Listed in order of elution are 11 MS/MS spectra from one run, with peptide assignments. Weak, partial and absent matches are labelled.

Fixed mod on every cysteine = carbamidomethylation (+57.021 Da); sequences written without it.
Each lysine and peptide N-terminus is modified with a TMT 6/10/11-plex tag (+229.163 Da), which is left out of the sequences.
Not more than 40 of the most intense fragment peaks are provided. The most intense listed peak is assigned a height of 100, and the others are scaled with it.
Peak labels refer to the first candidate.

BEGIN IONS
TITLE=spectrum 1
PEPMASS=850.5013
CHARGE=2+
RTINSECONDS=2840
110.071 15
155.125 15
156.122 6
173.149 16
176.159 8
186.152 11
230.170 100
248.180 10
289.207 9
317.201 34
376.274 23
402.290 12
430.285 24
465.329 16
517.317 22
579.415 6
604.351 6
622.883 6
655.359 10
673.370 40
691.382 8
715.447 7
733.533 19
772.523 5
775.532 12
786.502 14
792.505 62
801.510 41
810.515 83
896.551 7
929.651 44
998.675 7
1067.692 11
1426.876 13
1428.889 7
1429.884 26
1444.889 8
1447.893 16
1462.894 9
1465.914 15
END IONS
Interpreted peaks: 376.274 is y1+ | 733.533 is y2+ | 929.651 is y4+ | 465.329 is y4++ | 317.201 is b1+ | 430.285 is b2+ | 517.317 is b3+ | 604.351 is b4+ | 998.675 is y5-H3PO4+ | 673.370 is b5-H3PO4+ | 289.207 is a1+ | 402.290 is a2+ | 801.510 is p-H3PO4++ | 230.170 is whole tag
Likeliest peptide: SLSSS(+79.97)PVKK (very strong)

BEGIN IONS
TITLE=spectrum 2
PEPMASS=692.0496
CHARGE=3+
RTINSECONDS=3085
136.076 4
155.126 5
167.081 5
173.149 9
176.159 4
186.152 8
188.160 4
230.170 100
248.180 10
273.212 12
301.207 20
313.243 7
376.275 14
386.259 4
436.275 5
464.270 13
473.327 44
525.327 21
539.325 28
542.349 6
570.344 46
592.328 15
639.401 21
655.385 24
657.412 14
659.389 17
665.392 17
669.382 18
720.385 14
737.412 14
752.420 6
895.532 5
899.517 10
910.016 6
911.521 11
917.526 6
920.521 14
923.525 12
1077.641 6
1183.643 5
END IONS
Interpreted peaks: 376.275 is y1+ | 473.327 is y2+ | 301.207 is b1+ | 464.270 is b2+ | 592.328 is b3+ | 720.385 is b4+ | 1077.641 is b5+ | 539.325 is b5++ | 669.382 is b7++ | 542.349 is y3-H3PO4+ | 639.401 is y4-H3PO4+ | 899.517 is y6-H3PO4+ | 752.420 is b9-H3PO4++ | 273.212 is a1+ | 436.275 is a2+ | 659.389 is p-H3PO4+++ | 136.076 is immonium Y | 230.170 is whole tag
Likeliest peptide: AYQQKPYPS(+79.97)PK (very strong)

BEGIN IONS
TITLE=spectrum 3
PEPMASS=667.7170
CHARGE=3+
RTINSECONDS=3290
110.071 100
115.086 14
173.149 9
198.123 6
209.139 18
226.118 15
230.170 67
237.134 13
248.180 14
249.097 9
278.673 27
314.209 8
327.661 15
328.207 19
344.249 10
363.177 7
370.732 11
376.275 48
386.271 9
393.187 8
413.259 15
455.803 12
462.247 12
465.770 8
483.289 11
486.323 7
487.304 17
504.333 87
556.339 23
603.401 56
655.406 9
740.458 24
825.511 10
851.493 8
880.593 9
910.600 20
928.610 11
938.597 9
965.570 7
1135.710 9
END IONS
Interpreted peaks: 376.275 is y1+ | 504.333 is y2+ | 603.401 is y3+ | 740.458 is y4+ | 370.732 is y4++ | 965.570 is y6+ | 483.289 is y6++ | 386.271 is b1+ | 327.661 is b3++ | 462.247 is b6++ | 486.323 is y2-H2O+ | 487.304 is y2-NH3+ | 851.493 is y5-NH3+ | 556.339 is b3-H3PO4+ | 278.673 is b3-H3PO4++ | 655.406 is b4-H3PO4+ | 328.207 is b4-H3PO4++ | 825.511 is b6-H3PO4+ | 413.259 is b6-H3PO4++ | 938.597 is b7-H3PO4+ | 198.123 is int PQ-CO | 209.139 is int HV-CO | 226.118 is int PQ | 237.134 is int HV | 363.177 is int PQH | 110.071 is immonium H | 230.170 is whole tag
Likeliest peptide: RST(+79.97)VLGLPQHVQK (moderate); or RS(+79.97)TVLGLPQHVQK (very weak)
These differ only in where the modification sits.

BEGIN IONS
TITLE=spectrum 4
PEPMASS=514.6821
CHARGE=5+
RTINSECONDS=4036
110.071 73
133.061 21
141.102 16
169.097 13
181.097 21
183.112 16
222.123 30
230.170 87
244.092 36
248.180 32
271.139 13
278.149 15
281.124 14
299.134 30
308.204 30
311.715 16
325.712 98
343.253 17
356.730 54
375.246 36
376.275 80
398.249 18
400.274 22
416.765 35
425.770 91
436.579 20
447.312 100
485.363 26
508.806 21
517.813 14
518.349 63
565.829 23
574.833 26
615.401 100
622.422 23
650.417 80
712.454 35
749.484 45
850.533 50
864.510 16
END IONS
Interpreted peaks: 376.275 is y1+ | 447.312 is y2+ | 518.349 is y3+ | 615.401 is y4+ | 308.204 is y4++ | 712.454 is y5+ | 356.730 is y5++ | 343.253 is b1+ | 400.274 is b2+ | 650.417 is b4+ | 325.712 is b4++ | 749.484 is b5+ | 375.246 is b5++ | 850.533 is b6+ | 425.770 is b6++ | 517.813 is b8++ | 574.833 is b9++ | 398.249 is y6-H3PO4++ | 416.765 is b6-H2O++ | 508.806 is b8-H2O++ | 565.829 is b9-H2O++ | 485.363 is a3+ | 622.422 is a4+ | 141.102 is int PA-CO | 169.097 is int PA | 244.092 is int DQ | 281.124 is int PSN-H2O | 299.134 is int PSN | 110.071 is immonium H | 230.170 is whole tag
Likeliest peptide: LGLHVTPSNVDQVST(+79.97)PPAAK (moderate); or LGLHVTPSNVDQVS(+79.97)TPPAAK (very weak); or LGLHVTPS(+79.97)NVDQVSTPPAAK (very weak)
These differ only in where the modification sits.

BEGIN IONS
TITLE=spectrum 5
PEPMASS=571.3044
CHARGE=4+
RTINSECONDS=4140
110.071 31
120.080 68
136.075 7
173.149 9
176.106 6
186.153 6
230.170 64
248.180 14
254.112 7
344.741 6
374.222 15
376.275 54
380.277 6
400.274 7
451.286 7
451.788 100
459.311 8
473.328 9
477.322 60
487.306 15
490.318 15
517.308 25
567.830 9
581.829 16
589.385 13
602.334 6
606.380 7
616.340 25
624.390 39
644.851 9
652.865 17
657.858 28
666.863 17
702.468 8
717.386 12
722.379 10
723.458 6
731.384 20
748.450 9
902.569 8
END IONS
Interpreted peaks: 376.275 is y1+ | 477.322 is y2+ | 624.390 is y3+ | 723.458 is y4+ | 344.741 is b2++ | 902.569 is b4+ | 451.788 is b4++ | 517.308 is b5++ | 581.829 is b6++ | 459.311 is y2-H2O+ | 606.380 is y3-H2O+ | 616.340 is b7-H3PO4++ | 666.863 is b8-H3PO4++ | 731.384 is b9-H3PO4++ | 120.080 is immonium F | 230.170 is whole tag
Likeliest peptide: KTVDMES(+79.97)TEVFTK (strong); or KTVDMEST(+79.97)EVFTK (very weak)
These differ only in where the modification sits.

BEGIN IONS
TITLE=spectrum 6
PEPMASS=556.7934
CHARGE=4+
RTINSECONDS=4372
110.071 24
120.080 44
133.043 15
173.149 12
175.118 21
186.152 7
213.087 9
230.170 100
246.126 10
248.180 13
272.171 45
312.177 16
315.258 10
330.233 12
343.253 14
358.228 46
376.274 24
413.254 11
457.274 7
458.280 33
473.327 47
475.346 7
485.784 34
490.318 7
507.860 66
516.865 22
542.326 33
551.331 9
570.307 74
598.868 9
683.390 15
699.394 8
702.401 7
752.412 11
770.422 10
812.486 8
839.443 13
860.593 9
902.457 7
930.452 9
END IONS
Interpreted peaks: 175.118 is y1+ | 272.171 is y2+ | 358.228 is b1+ | 570.307 is b3+ | 683.390 is b4+ | 770.422 is b5+ | 930.452 is b6+ | 812.486 is y6-H3PO4+ | 457.274 is y7-H3PO4++ | 485.784 is y8-H3PO4++ | 542.326 is y9-H3PO4++ | 598.868 is y10-H3PO4++ | 752.412 is b5-H2O+ | 330.233 is a1+ | 902.457 is a6+ | 133.043 is immonium C(cam) | 230.170 is whole tag
Likeliest peptide: QPDISCILGTGGKS(+79.97)PR (very strong)

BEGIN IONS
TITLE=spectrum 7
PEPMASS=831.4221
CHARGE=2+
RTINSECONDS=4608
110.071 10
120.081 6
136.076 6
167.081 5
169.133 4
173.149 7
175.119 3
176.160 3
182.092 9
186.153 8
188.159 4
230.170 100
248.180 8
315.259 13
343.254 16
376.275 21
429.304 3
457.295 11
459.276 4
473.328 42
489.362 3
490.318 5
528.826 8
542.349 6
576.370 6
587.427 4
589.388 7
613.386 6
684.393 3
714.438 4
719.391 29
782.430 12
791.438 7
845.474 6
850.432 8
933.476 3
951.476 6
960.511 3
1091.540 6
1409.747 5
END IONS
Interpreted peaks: 376.275 is y1+ | 473.328 is y2+ | 343.254 is b1+ | 457.295 is b2+ | 719.391 is b4+ | 850.432 is b5+ | 951.476 is b6+ | 542.349 is y3-H3PO4+ | 613.386 is y4-H3PO4+ | 714.438 is y5-H3PO4+ | 845.474 is y6-H3PO4+ | 933.476 is b6-H2O+ | 1091.540 is b8-H3PO4+ | 315.259 is a1+ | 429.304 is a2+ | 576.370 is a3+ | 782.430 is p-H3PO4++ | 120.081 is immonium F | 230.170 is whole tag
Likeliest peptide: LNFDMTAS(+79.97)PK (very strong)

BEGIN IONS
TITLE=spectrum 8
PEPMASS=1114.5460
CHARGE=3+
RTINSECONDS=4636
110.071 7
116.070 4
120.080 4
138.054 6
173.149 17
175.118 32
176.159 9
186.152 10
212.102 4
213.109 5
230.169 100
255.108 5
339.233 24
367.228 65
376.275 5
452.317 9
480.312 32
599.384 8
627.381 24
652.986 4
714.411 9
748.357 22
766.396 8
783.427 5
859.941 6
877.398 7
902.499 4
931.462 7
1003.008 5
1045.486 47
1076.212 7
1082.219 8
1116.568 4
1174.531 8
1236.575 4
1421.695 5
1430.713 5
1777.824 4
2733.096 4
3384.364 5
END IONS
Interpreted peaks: 175.118 is y1+ | 748.357 is y8+ | 877.398 is y9+ | 1045.486 is y11+ | 1174.531 is y12+ | 766.396 is y13++ | 931.462 is y16++ | 367.228 is b1+ | 480.312 is b2+ | 627.381 is b3+ | 714.411 is b4+ | 783.427 is b5-H3PO4+ | 1430.713 is b23-H2O++ | 339.233 is a1+ | 452.317 is a2+ | 599.384 is a3+ | 110.071 is immonium H | 120.080 is immonium F | 230.169 is whole tag
Likeliest peptide: HLFSS(+79.97)TENLAAGSWKEPAEGGGLSSDR (weak); or HLFSST(+79.97)ENLAAGSWKEPAEGGGLSSDR (very weak); or HLFSSTENLAAGS(+79.97)WKEPAEGGGLSSDR (very weak)
These differ only in where the modification sits.

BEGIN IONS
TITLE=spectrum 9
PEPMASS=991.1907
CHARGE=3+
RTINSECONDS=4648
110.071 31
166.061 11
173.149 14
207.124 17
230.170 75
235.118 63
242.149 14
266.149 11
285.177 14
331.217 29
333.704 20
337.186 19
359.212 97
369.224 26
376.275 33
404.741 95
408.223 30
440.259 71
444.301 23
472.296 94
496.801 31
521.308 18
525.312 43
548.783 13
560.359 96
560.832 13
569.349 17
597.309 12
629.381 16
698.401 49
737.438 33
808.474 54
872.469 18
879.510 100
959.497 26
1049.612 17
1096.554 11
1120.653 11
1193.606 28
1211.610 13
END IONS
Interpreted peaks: 376.275 is y1+ | 560.359 is y3+ | 359.212 is b1+ | 472.296 is b2+ | 569.349 is b3+ | 737.438 is b5+ | 808.474 is b6+ | 879.510 is b7+ | 1049.612 is b9+ | 1120.653 is b10+ | 629.381 is y4-H3PO4+ | 1211.610 is y10-H3PO4+ | 331.217 is a1+ | 444.301 is a2+ | 207.124 is int PH-CO | 235.118 is int PH | 242.149 is int AIG | 266.149 is int PPA | 337.186 is int PPAA | 408.223 is int PPAAA | 521.308 is int PPAAAI | 110.071 is immonium H | 230.170 is whole tag
Likeliest peptide: ELPPAAAIGATSLVAAPHSSSSS(+79.97)PSK (moderate)

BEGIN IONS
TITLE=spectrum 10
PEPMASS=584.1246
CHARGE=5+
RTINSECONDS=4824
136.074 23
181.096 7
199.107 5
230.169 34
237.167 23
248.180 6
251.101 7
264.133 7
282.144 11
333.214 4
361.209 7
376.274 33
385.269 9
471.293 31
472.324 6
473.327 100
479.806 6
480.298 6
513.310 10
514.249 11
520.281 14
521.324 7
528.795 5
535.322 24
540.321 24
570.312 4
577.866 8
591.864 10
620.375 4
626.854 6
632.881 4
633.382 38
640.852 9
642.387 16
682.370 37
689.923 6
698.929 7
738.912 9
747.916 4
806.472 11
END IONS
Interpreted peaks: 376.274 is y1+ | 473.327 is y2+ | 237.167 is y2++ | 520.281 is b5++ | 640.852 is b7++ | 747.916 is b9++ | 385.269 is b3-H3PO4++ | 471.293 is b5-H3PO4++ | 535.322 is b6-H3PO4++ | 591.864 is b7-H3PO4++ | 642.387 is b8-H3PO4++ | 682.370 is b8-H2O++ | 698.929 is b9-H3PO4++ | 738.912 is b9-H2O++ | 181.096 is int PT-H2O | 199.107 is int PT | 251.101 is int YS | 514.249 is int PTTVD | 136.074 is immonium Y | 230.169 is whole tag
Likeliest peptide: KLS(+79.97)GDQITLPTTVDYSSVPK (strong)

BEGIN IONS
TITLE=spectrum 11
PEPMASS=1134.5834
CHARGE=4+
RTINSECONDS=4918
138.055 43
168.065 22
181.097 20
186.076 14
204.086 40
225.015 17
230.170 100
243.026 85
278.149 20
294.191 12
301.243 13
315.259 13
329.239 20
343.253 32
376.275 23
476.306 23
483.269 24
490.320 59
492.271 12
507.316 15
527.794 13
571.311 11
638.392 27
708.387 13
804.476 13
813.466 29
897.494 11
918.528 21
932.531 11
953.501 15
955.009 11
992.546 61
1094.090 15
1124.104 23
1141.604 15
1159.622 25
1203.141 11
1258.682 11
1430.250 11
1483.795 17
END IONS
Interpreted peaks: 376.275 is y1+ | 507.316 is y2+ | 708.387 is y4+ | 918.528 is y6+ | 638.392 is y7++ | 897.494 is y13++ | 343.253 is b1+ | 490.320 is b2+ | 813.466 is b5+ | 1159.622 is b9+ | 1258.682 is b10+ | 1141.604 is b9-H2O+ | 1483.795 is b13-H3PO4+ | 315.259 is a1+ | 230.170 is whole tag
Likeliest peptide: IFPPETSASVAAT(+79.97)PPPSTASAPAAVNSSASADKPLSNMK (very weak); or IFPPETS(+79.97)ASVAATPPPSTASAPAAVNSSASADKPLSNMK (very weak); or IFPPET(+79.97)SASVAATPPPSTASAPAAVNSSASADKPLSNMK (very weak)
These differ only in where the modification sits.

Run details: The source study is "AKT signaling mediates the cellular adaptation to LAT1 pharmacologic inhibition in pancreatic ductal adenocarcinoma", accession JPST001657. organism=Homo sapiens. The study asks how pancreatic cancer cells adapt to pharmacologic inhibition of the amino acid transporter LAT1. MIA PaCa-2 cells were treated with the LAT1 inhibitor JPH203, and a second experiment combined it with the AKT inhibitor MK-2206. Each experiment is one TMT-multiplexed set: the phosphoproteomics set was enriched by IMAC and run as several fractions, and the combination set was run as two runs. The protease used was trypsin. What were the spectra measured on? Q Exactive.